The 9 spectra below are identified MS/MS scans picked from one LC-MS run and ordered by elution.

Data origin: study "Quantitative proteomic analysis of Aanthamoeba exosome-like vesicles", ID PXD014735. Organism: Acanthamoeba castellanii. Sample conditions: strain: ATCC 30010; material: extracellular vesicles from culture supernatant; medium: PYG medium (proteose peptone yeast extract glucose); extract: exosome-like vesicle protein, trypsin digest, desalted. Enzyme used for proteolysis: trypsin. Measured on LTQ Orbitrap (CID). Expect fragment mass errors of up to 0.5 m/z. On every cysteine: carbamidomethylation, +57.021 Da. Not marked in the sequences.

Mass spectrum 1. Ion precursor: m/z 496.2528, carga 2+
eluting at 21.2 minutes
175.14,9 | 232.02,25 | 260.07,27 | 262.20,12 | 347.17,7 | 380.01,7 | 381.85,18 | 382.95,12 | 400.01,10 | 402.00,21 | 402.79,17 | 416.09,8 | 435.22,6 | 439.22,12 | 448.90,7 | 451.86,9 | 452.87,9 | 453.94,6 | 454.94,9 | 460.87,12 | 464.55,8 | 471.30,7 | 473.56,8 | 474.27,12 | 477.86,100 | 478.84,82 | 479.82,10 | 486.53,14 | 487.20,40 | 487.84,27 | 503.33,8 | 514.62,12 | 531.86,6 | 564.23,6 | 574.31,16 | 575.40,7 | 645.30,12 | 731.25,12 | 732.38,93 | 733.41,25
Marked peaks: y1 +R at 175.14 | y5 at 503.33 | y6 +A at 574.31 | y7 +A at 645.30 | y8 +S at 732.38 | b2 +CV at 260.07 | b3 +S at 347.17 | b5-H2O at 471.30 | a2 at 232.02 | precursor-H2O++ at 487.20 | y6 isotope at 575.40 | y8 isotope at 733.41
Interpretation: CVSAATGAVR (0.99)
Precursor error: -0.6 ppm | Precursor neutral mass: 990.491 Da

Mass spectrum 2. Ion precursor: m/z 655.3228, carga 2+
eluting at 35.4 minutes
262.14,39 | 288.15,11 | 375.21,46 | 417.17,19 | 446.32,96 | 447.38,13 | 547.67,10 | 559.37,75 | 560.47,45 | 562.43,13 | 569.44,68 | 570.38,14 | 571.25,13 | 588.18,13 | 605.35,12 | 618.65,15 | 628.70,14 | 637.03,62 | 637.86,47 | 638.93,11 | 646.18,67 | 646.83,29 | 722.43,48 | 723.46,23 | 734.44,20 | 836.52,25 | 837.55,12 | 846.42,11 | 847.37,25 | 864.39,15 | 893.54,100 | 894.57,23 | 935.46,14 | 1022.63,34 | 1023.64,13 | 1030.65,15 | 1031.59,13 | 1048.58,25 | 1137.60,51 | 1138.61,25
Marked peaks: y2 +SR at 262.14 | y3 +L at 375.21 | y4 +A at 446.32 | y5 +L at 559.37 | y6 +Y at 722.43 | y7 +N at 836.52 | y8 +G at 893.54 | y9 +E at 1022.63 | y10 +D at 1137.60 | y10++ at 569.44 | b3 +TAD at 288.15 | b4 +E at 417.17 | b6 +GN at 588.18 | b8 +YL at 864.39 | b9 +A at 935.46 | b10 +L at 1048.58 | b8-H2O at 846.42 | b8-NH3 at 847.37 | precursor-H2O++ at 646.18 | y6 isotope at 723.46 | y7 isotope at 837.55 | y8 isotope at 894.57 | y9 isotope at 1023.64 | y10 isotope at 1138.61
Interpretation: TADEGNYLALSR (0.99)
Precursor error: +0.0 ppm | Precursor neutral mass: 1308.631 Da

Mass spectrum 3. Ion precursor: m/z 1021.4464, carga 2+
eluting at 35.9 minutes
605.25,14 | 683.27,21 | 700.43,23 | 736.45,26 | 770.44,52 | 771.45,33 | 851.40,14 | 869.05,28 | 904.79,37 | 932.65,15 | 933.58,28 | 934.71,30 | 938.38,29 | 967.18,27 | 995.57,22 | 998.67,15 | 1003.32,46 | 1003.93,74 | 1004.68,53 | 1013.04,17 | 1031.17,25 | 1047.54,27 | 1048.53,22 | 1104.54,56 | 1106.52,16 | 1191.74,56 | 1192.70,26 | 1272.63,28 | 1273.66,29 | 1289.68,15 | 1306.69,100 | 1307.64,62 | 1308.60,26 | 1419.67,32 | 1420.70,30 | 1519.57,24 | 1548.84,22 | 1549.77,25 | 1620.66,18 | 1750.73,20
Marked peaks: y5 at 683.27 | y6 +S at 770.44 | y7 +Y at 933.58 | y8 +N at 1047.54 | y9 +G at 1104.54 | y10 +S at 1191.74 | y11 +D at 1306.69 | y12 +I at 1419.67 | y13 +E at 1548.84 | y15++ +ST at 869.05 | y16++ +A at 904.79 | b7 at 736.45 | b8 +D at 851.40 | b9 +S at 938.38 | b10 +G at 995.57 | b12 +NY at 1272.63 | b14 +SC at 1519.57 | b15 +T at 1620.66 | y11-NH3 at 1289.68 | b6-H2O at 605.25 | b16-NH3 at 1750.73 | y6 isotope at 771.45 | y8 isotope at 1048.53 | y10 isotope at 1192.70 | y11 isotope at 1307.64 | y12 isotope at 1420.70 | y13 isotope at 1549.77
Interpretation: AYASTEIDSGNYSCTFQK (0.99)
Precursor error: +2.3 ppm | Precursor neutral mass: 2040.878 Da

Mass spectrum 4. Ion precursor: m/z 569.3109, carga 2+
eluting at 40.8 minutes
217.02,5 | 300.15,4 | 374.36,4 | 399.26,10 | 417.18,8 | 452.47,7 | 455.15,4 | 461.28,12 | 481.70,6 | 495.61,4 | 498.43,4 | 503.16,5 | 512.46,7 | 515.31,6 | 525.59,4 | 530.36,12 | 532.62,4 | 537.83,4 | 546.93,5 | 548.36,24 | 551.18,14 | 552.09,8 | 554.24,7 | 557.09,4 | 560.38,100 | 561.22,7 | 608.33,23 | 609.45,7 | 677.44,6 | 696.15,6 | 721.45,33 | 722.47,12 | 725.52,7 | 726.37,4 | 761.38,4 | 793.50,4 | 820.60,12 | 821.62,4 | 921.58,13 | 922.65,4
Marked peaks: y4 at 374.36 | y5 +S at 461.28 | y6 +F at 608.33 | y7 +L at 721.45 | y8 +V at 820.60 | y9 +T at 921.58 | b2 +TD at 217.02 | b4 +TV at 417.18 | b5 +L at 530.36 | b6 +F at 677.44 | b3-H2O at 300.15 | b4-H2O at 399.26 | a8 at 793.50 | precursor-H2O++ at 560.38 | y6 isotope at 609.45 | y7 isotope at 722.47 | y8 isotope at 821.62 | y9 isotope at 922.65
Interpretation: TDTVLFSGAVK (0.99)
Precursor error: -0.4 ppm | Precursor neutral mass: 1136.607 Da

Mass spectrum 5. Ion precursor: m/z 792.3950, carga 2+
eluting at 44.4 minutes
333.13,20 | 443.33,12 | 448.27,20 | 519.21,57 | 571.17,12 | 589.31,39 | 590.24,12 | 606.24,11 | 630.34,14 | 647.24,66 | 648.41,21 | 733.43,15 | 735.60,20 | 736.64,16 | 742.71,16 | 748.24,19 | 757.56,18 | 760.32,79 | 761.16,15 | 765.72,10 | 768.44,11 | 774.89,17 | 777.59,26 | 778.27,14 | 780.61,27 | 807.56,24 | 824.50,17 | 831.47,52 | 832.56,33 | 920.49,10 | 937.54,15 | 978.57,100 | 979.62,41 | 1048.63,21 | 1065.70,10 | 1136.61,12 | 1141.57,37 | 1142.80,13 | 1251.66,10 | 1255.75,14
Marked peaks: y3 +TGR at 333.13 | y4 +D at 448.27 | y5 +A at 519.21 | y6 +Q at 647.24 | y7 +L at 760.32 | y8 +A at 831.47 | y9 +F at 978.57 | y10 +Y at 1141.57 | y11 +N at 1255.75 | b5 at 443.33 | b6 +Y at 606.24 | b8 +FA at 824.50 | b9 +L at 937.54 | b10 +Q at 1065.70 | b11 +A at 1136.61 | b12 +D at 1251.66 | y6-NH3 at 630.34 | b6-NH3 at 589.31 | b9-NH3 at 920.49 | b10-NH3 at 1048.63 | b6-NH3 isotope at 590.24 | y6 isotope at 648.41 | y7 isotope at 761.16 | y8 isotope at 832.56 | y9 isotope at 979.62
Interpretation: LGASNYFALQADTGR (0.99)
Precursor error: +0.9 ppm | Precursor neutral mass: 1582.775 Da

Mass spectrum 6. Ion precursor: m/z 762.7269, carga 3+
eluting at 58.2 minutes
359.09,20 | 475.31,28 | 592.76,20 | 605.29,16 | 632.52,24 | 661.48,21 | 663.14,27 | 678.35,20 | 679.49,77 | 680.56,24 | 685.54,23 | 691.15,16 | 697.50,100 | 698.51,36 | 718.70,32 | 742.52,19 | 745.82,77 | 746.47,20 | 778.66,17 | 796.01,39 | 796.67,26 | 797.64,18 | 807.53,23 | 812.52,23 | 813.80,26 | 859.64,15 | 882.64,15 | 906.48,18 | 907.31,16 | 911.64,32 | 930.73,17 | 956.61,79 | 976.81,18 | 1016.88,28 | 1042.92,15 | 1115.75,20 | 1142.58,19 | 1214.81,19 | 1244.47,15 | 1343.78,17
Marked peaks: y4 at 475.31 | y6 +GF at 679.49 | y7 +Q at 807.53 | y8 +V at 906.48 | b7 at 697.50 | b8 +V at 796.67 | b14++ at 691.15 | y5-NH3 at 605.29 | y6-H2O at 661.48 | b8-H2O at 778.66 | b10-H2O at 976.81 | y6 isotope at 680.56 | b7 isotope at 698.51
Interpretation: NSSPVLVVPTESGLVQGFVQND (0.90)
Precursor error: +2.2 ppm | Precursor neutral mass: 2285.159 Da

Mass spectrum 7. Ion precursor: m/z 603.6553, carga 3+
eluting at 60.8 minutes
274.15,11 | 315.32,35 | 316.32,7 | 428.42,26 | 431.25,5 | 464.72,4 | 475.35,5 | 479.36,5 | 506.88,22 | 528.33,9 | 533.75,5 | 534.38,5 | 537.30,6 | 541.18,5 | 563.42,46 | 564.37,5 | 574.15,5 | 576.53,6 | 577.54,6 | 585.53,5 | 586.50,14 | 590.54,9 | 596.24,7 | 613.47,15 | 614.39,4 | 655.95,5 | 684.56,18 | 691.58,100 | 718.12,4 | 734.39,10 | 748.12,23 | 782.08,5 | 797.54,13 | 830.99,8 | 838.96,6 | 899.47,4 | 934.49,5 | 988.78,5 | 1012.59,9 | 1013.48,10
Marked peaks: y3 +PAK at 315.32 | y4 +L at 428.42 | y6 +NA at 613.47 | y7 +A at 684.56 | y8 +I at 797.54 | b5 at 528.33 | b8 +LEE at 899.47 | b9 +L at 1012.59 | b9++ at 506.88 | b10++ +I at 563.42 | b12++ +AN at 655.95 | b13++ +A at 691.58 | b14++ +L at 748.12 | y15-H2O++ at 782.08 | y6 isotope at 614.39
Interpretation: NNANNLEELIANALPAK (0.90)
Precursor error: +0.7 ppm | Precursor neutral mass: 1807.944 Da

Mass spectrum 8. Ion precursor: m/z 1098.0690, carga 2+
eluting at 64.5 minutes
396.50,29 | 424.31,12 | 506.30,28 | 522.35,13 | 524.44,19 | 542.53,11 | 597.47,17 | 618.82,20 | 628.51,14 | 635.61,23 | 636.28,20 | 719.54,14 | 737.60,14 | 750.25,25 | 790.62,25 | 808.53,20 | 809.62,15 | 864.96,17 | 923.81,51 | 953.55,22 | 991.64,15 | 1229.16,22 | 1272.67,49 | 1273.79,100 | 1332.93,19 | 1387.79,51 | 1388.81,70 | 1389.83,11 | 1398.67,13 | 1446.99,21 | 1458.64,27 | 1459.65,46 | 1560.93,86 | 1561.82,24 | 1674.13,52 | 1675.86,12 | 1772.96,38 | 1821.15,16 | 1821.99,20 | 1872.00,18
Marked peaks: y4 at 522.35 | y5 +I at 635.61 | y6 +D at 750.25 | y10 at 1272.67 | y11 +D at 1387.79 | y12 +A at 1458.64 | b4 at 424.31 | b6 +VL at 636.28 | b7 +T at 737.60 | b8 +A at 808.53 | b9 +D at 923.81 | b14 at 1560.93 | b15 +I at 1674.13 | b16 +F at 1821.15 | b5-NH3 at 506.30 | b7-H2O at 719.54 | b8-H2O at 790.62 | a4 at 396.50 | b14 isotope at 1561.82 | b16 isotope at 1821.99
Interpretation: PVQVVLTADPDFYDIFIDK (0.99)
Precursor error: +1.7 ppm | Precursor neutral mass: 2194.123 Da

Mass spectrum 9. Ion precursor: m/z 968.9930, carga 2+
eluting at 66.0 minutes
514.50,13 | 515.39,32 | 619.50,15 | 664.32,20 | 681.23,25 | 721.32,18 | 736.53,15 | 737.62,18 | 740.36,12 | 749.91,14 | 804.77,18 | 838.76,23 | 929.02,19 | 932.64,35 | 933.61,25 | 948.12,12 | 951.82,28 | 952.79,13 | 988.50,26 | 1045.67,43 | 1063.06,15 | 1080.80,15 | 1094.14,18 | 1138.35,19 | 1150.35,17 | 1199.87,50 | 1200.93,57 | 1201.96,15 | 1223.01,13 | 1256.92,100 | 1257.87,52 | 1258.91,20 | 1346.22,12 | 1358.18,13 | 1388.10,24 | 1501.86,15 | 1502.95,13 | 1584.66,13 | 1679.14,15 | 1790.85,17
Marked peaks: y7 at 804.77 | y8 +Q at 932.64 | y9 +I at 1045.67 | y11 +PG at 1199.87 | y12 +G at 1256.92 | y13 +M at 1388.10 | y14 +N at 1501.86 | b6 at 681.23 | b17 at 1790.85 | b6-NH3 at 664.32 | b7-NH3 at 721.32 | b10-NH3 at 988.50 | y8 isotope at 933.61 | y12 isotope at 1257.87 | y14 isotope at 1502.95
Interpretation: AGFCNMGPGIQNLFGLLK (0.99)
Precursor error: +0.8 ppm | Precursor neutral mass: 1935.971 Da